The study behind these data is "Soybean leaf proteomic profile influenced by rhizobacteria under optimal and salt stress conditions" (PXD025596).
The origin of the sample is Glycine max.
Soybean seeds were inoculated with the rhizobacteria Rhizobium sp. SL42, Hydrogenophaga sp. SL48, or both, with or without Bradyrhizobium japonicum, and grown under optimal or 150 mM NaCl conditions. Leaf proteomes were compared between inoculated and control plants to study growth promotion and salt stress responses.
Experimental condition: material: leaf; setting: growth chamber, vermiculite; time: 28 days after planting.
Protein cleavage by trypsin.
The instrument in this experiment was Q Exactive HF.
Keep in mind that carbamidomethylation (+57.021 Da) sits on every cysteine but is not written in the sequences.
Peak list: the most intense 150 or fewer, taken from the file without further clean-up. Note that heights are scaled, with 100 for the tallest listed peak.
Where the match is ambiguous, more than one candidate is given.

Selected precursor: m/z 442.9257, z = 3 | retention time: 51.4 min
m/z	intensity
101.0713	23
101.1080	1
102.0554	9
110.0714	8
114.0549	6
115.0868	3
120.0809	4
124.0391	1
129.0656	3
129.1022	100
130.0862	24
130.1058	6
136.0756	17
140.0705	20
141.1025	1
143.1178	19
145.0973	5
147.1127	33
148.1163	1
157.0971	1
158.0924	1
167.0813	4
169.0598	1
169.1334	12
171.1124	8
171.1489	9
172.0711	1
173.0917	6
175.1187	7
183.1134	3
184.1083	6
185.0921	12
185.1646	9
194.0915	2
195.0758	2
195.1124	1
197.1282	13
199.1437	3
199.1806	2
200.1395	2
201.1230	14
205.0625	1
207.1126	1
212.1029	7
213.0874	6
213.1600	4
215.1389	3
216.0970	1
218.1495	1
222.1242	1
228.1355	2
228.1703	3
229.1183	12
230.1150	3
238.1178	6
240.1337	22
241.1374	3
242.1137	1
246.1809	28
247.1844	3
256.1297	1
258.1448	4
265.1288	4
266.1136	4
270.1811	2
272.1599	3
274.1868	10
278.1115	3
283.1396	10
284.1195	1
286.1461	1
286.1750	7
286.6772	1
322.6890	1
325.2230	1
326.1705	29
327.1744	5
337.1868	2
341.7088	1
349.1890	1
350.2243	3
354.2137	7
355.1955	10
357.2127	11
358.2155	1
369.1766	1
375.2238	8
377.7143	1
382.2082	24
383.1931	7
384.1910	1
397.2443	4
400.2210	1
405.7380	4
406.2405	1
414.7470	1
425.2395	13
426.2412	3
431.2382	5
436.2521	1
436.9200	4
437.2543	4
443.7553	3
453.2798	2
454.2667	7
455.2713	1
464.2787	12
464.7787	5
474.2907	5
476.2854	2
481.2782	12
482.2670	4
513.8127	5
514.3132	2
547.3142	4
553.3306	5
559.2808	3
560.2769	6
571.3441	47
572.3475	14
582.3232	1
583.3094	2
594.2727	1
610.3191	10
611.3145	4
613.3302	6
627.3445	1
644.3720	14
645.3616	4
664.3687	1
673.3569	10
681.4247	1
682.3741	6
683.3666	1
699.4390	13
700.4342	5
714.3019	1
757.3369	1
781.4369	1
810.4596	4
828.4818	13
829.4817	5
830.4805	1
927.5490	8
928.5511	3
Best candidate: QTAVVEKPVEVK
ID confidence: 0.99
Mods: none; Molecular formula: C59H103N15O19; Precursor error: -0.1 ppm; Organism: Glycine max
What each peak is: 101.0713: a1, 101.1080: immonium K, 102.0554: immonium E, 129.1022: y1-H2O, 130.0862: y1-NH3, 130.1058: y1-H2O M+1, 147.1127: y1, 148.1163: y1 M+1, 212.1029: b2-H2O, 213.0874: b2-NH3, 228.1703: y2-H2O, 230.1150: b2, 246.1809: y2, 247.1844: y2 M+1, 270.1811: internal AVV, 272.1599: internal TAV, 283.1396: b3-H2O, 286.1750: y5(2+), 286.6772: y5(2+) M+1, 325.2230: internal KPV, 326.1705: internal PVE, 327.1744: internal PVE M+1, 337.1868: internal EKP-H2O, 341.7088: y6-NH3(2+), 350.2243: y6(2+), 355.1955: internal EKP, 357.2127: y3-H2O, 358.2155: y3-H2O M+1, 375.2238: y3, 382.2082: b4-H2O, 383.1931: b4-NH3, 400.2210: b4, 405.7380: y7-H2O(2+), 406.2405: y7-H2O(2+) M+1, 414.7470: y7(2+), 425.2395: internal PVEV, 426.2412: internal PVEV M+1, 436.9200: parent-H2O(3+), 437.2543: parent-H2O(3+) M+1, 454.2667: internal VEKP, 455.2713: internal VEKP M+1, 464.2787: y8(2+), 464.7787: y8(2+) M+1, 474.2907: y4, 481.2782: b5-H2O, 513.8127: y9(2+), 514.3132: y9(2+) M+1, 553.3306: y5-H2O, 571.3441: y5, 572.3475: y5 M+1, 582.3232: b11-NH3(2+), 610.3191: b6-H2O, 681.4247: y6-H2O, 699.4390: y6, 828.4818: y7, 829.4817: y7 M+1, 830.4805: y7 M+2, 927.5490: y8, 928.5511: y8 M+1